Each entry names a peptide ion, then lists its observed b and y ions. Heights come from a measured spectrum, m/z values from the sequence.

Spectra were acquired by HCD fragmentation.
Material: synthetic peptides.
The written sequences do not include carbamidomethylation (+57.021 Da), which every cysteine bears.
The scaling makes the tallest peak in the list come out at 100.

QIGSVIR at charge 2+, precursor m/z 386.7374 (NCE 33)
mz[175.119]=40 "y1"
mz[237.655]=1 "y4++"
mz[242.150]=1 "b2"
mz[288.203]=19 "y2"
mz[299.171]=1 "b3"
mz[386.203]=1 "b4"
mz[387.271]=23 "y3"
mz[474.303]=12 "y4"
mz[531.325]=100 "y5"
mz[644.409]=8 "y6"

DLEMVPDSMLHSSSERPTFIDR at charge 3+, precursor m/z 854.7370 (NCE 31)
mz[175.119]=34 "y1"
mz[229.118]=25 "b2"
mz[290.146]=2 "y2"
mz[326.177]=2 "y5++"
mz[358.161]=61 "b3"
mz[403.230]=1 "y3"
mz[452.754]=1 "y7++"
mz[489.201]=16 "b4"
mz[588.270]=6 "b5"
mz[604.307]=1 "y10++"
mz[647.823]=2 "y11++"
mz[716.352]=6 "y12++"
mz[748.399]=4 "y6"
mz[772.894]=2 "y13++"
mz[838.415]=2 "y14++"
mz[881.931]=13 "y15++"
mz[904.500]=1 "y7"
mz[939.444]=3 "y16++"
mz[987.971]=100 "y17++"
mz[1037.505]=14 "y18++"
mz[1103.025]=10 "y19++"
mz[1131.506]=1 "b10"
mz[1167.546]=4 "y20++"
mz[1207.607]=1 "y10"
mz[1294.639]=1 "y11"
mz[1544.782]=1 "y13"

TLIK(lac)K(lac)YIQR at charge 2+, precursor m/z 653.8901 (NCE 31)
mz[175.119]=43 "y1"
mz[215.139]=100 "b2"
mz[303.178]=27 "y2"
mz[328.223]=6 "b3"
mz[390.224]=2 "y5++"
mz[416.262]=23 "y3"
mz[490.282]=27 "y6++"
mz[528.339]=12 "b4"
mz[546.824]=9 "y7++"
mz[579.325]=55 "y4"
mz[603.366]=3 "y8++"
mz[728.455]=2 "b5"
mz[779.441]=74 "y5"
mz[979.557]=84 "y6"
mz[1092.641]=60 "y7"
mz[1205.725]=1 "y8"

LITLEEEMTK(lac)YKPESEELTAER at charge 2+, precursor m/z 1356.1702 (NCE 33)
mz[175.119]=11 "y1"
mz[227.175]=14 "b2"
mz[328.223]=16 "b3"
mz[375.199]=5 "y3"
mz[441.307]=2 "b4"
mz[476.246]=5 "y4"
mz[570.350]=3 "b5"
mz[589.330]=6 "y5"
mz[699.392]=5 "b6"
mz[718.373]=6 "y6"
mz[828.435]=7 "b7"
mz[847.416]=5 "y7"
mz[934.448]=11 "y8"
mz[942.456]=5 "y15++"
mz[959.475]=2 "b8"
mz[1060.523]=3 "b9"
mz[1063.490]=4 "y9"
mz[1071.499]=4 "y17++"
mz[1118.551]=1 "b18++"
mz[1160.543]=100 "y10"
mz[1192.562]=2 "y19++"
mz[1243.086]=8 "y20++"
mz[1260.639]=2 "b10"
mz[1288.638]=35 "y11"
mz[1451.701]=36 "y12"
mz[1651.817]=15 "y13"
mz[1752.865]=14 "y14"
mz[1883.906]=7 "y15"

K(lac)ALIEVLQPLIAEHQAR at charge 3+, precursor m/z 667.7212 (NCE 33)
mz[175.119]=5 "y1"
mz[246.156]=3 "y2"
mz[256.140]=1 "y4++"
mz[272.160]=25 "b2"
mz[356.180]=1 "y6++"
mz[374.215]=4 "y3"
mz[385.245]=39 "b3"
mz[412.722]=5 "y7++"
mz[420.265]=3 "b7++"
mz[469.264]=2 "y8++"
mz[498.329]=5 "b4"
mz[511.274]=12 "y4"
mz[517.791]=17 "y9++"
mz[627.371]=6 "b5"
mz[640.316]=9 "y5"
mz[681.424]=2 "b12++"
mz[687.896]=1 "y12++"
mz[711.353]=28 "y6"
mz[726.440]=14 "b6"
mz[752.418]=2 "y13++"
mz[808.960]=1 "y14++"
mz[824.437]=22 "y7"
mz[839.524]=2 "b7"
mz[865.502]=1 "y15++"
mz[937.521]=8 "y8"
mz[967.582]=2 "b8"
mz[1034.574]=100 "y9"
mz[1162.633]=12 "y10"
mz[1275.717]=8 "y11"
mz[1374.785]=2 "y12"
mz[1503.828]=1 "y13"